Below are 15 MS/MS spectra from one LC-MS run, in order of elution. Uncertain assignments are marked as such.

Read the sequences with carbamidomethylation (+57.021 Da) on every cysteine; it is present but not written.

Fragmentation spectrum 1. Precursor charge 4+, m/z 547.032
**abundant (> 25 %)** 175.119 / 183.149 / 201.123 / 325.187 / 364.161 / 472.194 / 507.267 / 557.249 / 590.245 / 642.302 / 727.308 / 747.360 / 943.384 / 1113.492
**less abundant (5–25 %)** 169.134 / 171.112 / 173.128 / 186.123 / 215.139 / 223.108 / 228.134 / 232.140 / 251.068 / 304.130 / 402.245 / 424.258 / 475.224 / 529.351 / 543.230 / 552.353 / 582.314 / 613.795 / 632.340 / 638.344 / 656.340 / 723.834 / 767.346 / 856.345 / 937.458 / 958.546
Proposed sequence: VKPINVSYGIGISEHDNEGR at M+1 (confident, 99%)
Explained peaks: internal-GI 171.112, internal-IS-CO 173.128, y1 175.119, internal-IS 201.123, internal-IN 228.134, y2 232.140, internal-PIN 325.187, y6^2+ 364.161, internal-PINV 424.258, y8^2+ 472.194, y4 475.224, b5 552.353, y10^2+ 557.249, y5 590.245, y11^2+ 613.795, y12^2+ 642.302, y13^2+ 723.834, y6 727.308, y14^2+ 767.346, y7 856.345, y8 943.384, b9 958.546, y10 1113.492

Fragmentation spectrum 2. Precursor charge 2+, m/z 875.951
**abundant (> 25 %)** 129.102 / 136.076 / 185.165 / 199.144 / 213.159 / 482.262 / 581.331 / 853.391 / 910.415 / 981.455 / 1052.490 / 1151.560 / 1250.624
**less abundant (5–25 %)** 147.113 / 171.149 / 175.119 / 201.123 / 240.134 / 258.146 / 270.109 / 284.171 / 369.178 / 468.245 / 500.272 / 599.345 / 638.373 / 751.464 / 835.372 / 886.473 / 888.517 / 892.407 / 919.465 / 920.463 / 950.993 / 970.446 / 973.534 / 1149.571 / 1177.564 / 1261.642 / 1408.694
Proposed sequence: VLEGTVVAAGPGNWDHK at M+1 (confident, 99%)
Explained peaks: y1-H2O 129.102, y1 147.113, internal-VV-CO 171.149, a2 185.165, internal-VV 199.144, internal-TV 201.123, b2 213.159, internal-GTV-H2O 240.134, internal-GTV 258.146, y2 284.171, b5-H2O 482.262, b5 500.272, b6-H2O 581.331, b6 599.345, y7 853.391, y8-H2O 892.407, y8 910.415, y9 981.455, y10 1052.490, y11 1151.560, y12 1250.624, y14 1408.694

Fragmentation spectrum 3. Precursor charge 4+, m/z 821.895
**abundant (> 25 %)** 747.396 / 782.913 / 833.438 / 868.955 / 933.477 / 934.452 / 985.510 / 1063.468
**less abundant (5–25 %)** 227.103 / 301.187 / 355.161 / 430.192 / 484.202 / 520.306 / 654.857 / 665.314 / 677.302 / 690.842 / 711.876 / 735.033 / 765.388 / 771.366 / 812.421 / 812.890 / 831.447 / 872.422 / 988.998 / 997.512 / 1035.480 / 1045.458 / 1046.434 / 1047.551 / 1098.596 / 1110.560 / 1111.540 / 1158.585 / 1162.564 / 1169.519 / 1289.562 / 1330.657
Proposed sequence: EIQREDYEPEQEATAANPGDLLQEQRPR at M+2 (probable, 90%)
Explained peaks: internal-EP 227.103, internal-PEQ 355.161, internal-QEAT 430.192, internal-EPEQ 484.202, y8^2+ 520.306, y11^2+ 654.857, y12^2+ 711.876, y13^2+ 747.396, b6 771.366, y14^2+ 782.913, y15^2+ 833.438, y16^2+ 868.955, y17^2+ 933.477, y18-NH3^2+ 988.998, y18^2+ 997.512, a8 1035.480, b8-H2O 1045.458, b8-NH3 1046.434, b8 1063.468, y20^2+ 1110.560, b10 1289.562

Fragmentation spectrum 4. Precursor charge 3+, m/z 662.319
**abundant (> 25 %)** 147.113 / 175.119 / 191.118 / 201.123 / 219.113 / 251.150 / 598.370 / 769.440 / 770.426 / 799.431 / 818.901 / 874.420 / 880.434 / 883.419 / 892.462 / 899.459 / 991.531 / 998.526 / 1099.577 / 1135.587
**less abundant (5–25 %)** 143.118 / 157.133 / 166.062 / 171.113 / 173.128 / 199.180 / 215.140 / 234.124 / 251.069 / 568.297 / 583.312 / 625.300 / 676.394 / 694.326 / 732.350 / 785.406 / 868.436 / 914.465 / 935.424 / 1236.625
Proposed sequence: AFEGEDVTHVEGDVNPIR at M+1 (confident, 99%)
Explained peaks: internal-VT-CO 173.128, y1 175.119, a2 191.118, internal-VT 201.123, b2 219.113, y10^2+ 568.297, y5 598.370, y15^2+ 818.901, y16-H2O^2+ 874.420, y16^2+ 883.419, y8 899.459, y9 998.526, y10 1135.587, y11 1236.625

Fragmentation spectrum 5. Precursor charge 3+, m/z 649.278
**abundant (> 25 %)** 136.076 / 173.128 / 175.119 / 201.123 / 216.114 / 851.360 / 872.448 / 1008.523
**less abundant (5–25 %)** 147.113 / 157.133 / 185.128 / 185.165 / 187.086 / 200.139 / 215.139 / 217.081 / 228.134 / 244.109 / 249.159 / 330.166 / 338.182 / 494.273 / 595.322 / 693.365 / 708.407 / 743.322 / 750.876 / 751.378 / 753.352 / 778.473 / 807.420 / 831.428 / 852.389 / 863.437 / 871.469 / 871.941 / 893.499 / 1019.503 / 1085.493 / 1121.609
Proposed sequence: GWSECDSDHYLTGVYR at M+1 (confident, 99%)
Explained peaks: imm(Y) 136.076, y1 175.119, a2 216.114, b2 244.109, y2 338.182, y4 494.273, y5 595.322, y6 708.407, y12^2+ 743.322, y14^2+ 851.360, y7 871.469, y8 1008.523

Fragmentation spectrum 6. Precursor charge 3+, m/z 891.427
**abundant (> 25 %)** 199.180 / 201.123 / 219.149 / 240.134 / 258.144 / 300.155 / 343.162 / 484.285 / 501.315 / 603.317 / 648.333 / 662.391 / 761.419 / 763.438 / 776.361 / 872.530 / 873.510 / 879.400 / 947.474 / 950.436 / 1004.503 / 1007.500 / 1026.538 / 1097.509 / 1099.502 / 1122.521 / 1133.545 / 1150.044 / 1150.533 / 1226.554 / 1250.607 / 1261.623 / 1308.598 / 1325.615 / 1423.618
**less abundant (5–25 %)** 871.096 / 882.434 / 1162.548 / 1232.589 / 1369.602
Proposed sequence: GLSLYEDQ[Deamidated]VLKDGEDDETSTVSLR at M+2 (likely, 70%) or GLSLYEDQVLKDGEDDETSTVSLR at M+3 (unlikely, 15%)
The extra dalton could be deamidation or an isotope peak.
Explained peaks (top candidate): b3-H2O 240.134, b3 258.144, y6 662.391, y7 763.438, y14^2+ 776.361, y16^2+ 882.434, y9 1007.500, y10 1122.521, y20^2+ 1150.533, y22^2+ 1250.607, y12 1308.598, y13 1423.618

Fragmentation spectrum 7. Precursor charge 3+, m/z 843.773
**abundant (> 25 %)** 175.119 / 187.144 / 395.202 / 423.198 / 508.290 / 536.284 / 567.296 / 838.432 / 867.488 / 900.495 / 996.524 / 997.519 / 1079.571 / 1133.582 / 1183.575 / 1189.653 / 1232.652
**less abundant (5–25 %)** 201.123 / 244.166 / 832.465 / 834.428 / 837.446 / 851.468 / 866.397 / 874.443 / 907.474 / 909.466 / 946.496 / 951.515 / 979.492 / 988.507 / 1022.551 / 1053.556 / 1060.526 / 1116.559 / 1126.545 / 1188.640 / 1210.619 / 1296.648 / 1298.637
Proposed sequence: IGDHITGGDLFGIVHENTLLNHR at M+1 (confident, 99%)
Explained peaks: y1 175.119, a4 395.202, b4 423.198, a5 508.290, b5 536.284, y9^2+ 567.296, p-H2O^3+ 837.446, b9 866.397, y7 867.488, y16-NH3^2+ 909.466, y17^2+ 946.496, b10 979.492, y18-NH3^2+ 988.507, y8 996.524, y8 iso1 997.519, y19^2+ 1053.556, y9-NH3 1116.559, b11 1126.545, y9 1133.582, b12 1183.575, y10 1232.652, b13 1296.648

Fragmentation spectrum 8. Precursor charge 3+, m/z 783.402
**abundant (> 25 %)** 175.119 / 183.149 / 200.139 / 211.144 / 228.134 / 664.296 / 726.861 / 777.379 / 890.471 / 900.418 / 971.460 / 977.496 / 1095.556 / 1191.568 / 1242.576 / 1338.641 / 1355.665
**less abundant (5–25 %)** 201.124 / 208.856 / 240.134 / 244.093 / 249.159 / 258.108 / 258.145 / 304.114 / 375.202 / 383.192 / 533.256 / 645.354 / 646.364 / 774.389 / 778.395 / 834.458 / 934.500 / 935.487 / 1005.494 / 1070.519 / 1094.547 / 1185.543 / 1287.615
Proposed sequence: M[Oxidation]AQEIVQKEEALALLMEQEK at M+1 (possible, 55%) or something unlisted (possible, 45%)
Explained peaks: y2-H2O 258.145, y4 533.256, y5 664.296, y6 777.379, y7 890.471, b10-NH3 1185.543

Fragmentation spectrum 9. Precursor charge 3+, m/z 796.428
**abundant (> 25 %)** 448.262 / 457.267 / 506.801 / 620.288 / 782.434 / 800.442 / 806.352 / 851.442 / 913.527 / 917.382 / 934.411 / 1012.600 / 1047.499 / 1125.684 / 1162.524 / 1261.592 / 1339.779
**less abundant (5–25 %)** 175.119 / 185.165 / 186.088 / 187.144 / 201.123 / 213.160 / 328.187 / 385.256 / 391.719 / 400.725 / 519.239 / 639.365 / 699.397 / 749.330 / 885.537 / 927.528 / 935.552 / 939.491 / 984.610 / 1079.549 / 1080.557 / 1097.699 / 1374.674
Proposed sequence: ARFPNITIVIVDLQGETNEEK at M+1 (confident, 99%)
Explained peaks: internal-IV-CO 185.165, internal-QG 186.088, internal-IV 213.160, internal-IVD 328.187, b7-H2O^2+ 391.719, b7^2+ 400.725, b8-H2O^2+ 448.262, b8^2+ 457.267, b9^2+ 506.801, y4 519.239, y5 620.288, b6 699.397, y6 749.330, b7-H2O 782.434, b7 800.442, y7 806.352, a8 885.537, b8 913.527, y8-NH3 917.382, y8 934.411, b9 1012.600, y9 1047.499, b10 1125.684, y10 1162.524, y11 1261.592, b12 1339.779, y12 1374.674

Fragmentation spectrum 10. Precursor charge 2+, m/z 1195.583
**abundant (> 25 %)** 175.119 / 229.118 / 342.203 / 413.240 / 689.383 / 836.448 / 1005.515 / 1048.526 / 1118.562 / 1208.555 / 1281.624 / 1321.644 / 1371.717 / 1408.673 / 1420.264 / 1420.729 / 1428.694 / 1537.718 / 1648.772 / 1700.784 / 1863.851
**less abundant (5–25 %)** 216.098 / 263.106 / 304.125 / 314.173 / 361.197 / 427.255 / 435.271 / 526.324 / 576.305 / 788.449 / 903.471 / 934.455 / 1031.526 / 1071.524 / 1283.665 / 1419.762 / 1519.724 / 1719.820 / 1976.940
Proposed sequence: VELALYYESLCPDCQLFIR at M+1 (confident, 99%)
Explained peaks: y1 175.119, b2 229.118, internal-ELA 314.173, b3 342.203, b4 413.240, internal-ELAL 427.255, y3 435.271, b5 526.324, b6 689.383, y6 836.448, y7-NH3 934.455, y8 1048.526, y9 1208.555, y10 1321.644, y11 1408.673, y12 1537.718, y13 1700.784, y14 1863.851, y15 1976.940

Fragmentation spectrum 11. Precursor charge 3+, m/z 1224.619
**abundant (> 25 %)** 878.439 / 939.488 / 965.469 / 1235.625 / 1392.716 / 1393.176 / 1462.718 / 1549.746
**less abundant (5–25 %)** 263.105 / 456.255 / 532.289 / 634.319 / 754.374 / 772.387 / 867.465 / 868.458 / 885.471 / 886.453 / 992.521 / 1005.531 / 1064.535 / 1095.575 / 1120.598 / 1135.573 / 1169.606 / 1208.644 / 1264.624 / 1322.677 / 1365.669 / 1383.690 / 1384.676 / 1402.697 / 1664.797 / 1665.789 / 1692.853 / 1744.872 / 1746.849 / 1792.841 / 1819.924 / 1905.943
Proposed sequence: GAATALESALPPELGASNILQDSPTEAVSPFTQETR at M+3 (likely, 80%) or GAATALESALPPELGASN[Deamidated]ILQDSPTEAVSPFTQETR at M+2 (unlikely, 10%)
The extra dalton could be deamidation or an isotope peak.
Explained peaks (top candidate): y5 634.319, b9-H2O 754.374, b9 772.387, b10-H2O 867.465, y7 878.439, b10 885.471, y8 965.469, y9 1064.535, y10 1135.573, y11 1264.624, y12 1365.669, y26-H2O^2+ 1383.690, y13 1462.718, y14 1549.746, y15 1664.797, y15 iso1 1665.789, y16 1792.841, y17 1905.943

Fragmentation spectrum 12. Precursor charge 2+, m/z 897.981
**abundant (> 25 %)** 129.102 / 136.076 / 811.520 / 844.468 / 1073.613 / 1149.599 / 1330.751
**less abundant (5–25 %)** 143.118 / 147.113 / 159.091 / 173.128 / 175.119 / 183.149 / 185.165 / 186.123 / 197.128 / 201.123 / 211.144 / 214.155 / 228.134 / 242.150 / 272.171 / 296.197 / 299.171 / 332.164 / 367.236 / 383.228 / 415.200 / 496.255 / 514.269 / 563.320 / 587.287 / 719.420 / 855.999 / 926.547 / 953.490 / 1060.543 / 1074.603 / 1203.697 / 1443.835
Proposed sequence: VTISMIPFADGVTIAMK at M+1 (probable, 90%)
Explained peaks: y1-H2O 129.102, y1 147.113, a2 173.128, b2 201.123, b3-H2O 296.197, y3-NH3 332.164, b4-H2O 383.228, b5-H2O 514.269, y5 563.320, y7 719.420, y11 1149.599

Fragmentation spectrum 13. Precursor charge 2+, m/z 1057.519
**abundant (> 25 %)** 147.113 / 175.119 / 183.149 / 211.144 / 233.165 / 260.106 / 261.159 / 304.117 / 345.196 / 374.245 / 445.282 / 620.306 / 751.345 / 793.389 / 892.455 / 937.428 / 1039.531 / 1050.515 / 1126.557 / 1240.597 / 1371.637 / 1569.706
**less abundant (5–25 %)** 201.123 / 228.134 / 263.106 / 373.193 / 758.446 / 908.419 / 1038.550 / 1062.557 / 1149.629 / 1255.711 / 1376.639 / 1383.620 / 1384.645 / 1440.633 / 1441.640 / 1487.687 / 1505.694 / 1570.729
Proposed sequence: FLLAVQDQM[Oxidation]LWMNDMLK at M+2 (probable, 95%)
Explained peaks: y1 147.113, a2 233.165, b2 261.159, b3 374.245, b4 445.282, y5 620.306, y6 751.345, y7 937.428, y8 1050.515, y11-CH4SO 1376.639, y11 1440.633, y11 iso1 1441.640

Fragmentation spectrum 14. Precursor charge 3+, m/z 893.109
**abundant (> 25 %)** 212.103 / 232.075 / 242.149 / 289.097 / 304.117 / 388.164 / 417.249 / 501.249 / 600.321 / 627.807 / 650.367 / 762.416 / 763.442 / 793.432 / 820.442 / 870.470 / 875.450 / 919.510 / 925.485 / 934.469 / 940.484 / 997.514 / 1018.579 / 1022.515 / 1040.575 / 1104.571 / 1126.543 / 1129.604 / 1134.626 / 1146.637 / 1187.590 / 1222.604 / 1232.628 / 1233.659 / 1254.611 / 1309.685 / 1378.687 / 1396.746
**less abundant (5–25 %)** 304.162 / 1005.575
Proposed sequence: CQVLVQSLQDCLQGLEM[Oxidation]QLLER at M+1 (probable, 85%) or something unlisted (unlikely, 15%)
Explained peaks: b2 289.097, y2 304.162, b3 388.164, y3 417.249, b4 501.249, b5 600.321, y7-CH4SO 870.470, y7 934.469, y9-CH4SO 1040.575, y9 1104.571, y10 1232.628

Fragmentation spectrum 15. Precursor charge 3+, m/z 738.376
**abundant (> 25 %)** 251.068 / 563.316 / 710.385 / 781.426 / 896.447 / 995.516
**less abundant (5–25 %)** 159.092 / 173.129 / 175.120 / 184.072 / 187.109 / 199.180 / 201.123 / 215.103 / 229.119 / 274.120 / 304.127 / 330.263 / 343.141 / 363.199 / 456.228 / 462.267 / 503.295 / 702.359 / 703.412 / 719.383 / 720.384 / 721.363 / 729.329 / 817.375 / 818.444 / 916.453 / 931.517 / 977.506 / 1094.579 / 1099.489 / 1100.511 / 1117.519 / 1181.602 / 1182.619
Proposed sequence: WSSILDDVNSVVDAFTVSTR at M+2 (confident, 99%)
Explained peaks: imm(W) 159.092, internal-SI-CO 173.129, y1 175.120, internal-SV 187.109, internal-SI 201.123, internal-DV 215.103, internal-LD 229.119, b2 274.120, b3-H2O 343.141, y3 363.199, b4-H2O 456.228, y4 462.267, y5 563.316, b6 702.359, y6 710.385, y7 781.426, b7 817.375, y8 896.447, b8 916.453, y9-H2O 977.506, y9 995.516, y10 1094.579, b10 1117.519, y11 1181.602

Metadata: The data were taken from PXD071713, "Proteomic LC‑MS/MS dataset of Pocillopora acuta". Organism of origin: Pocillopora acuta. Enzyme: trypsin. The measurements used Q Exactive HF as the mass spectrometer and HCD for fragmentation.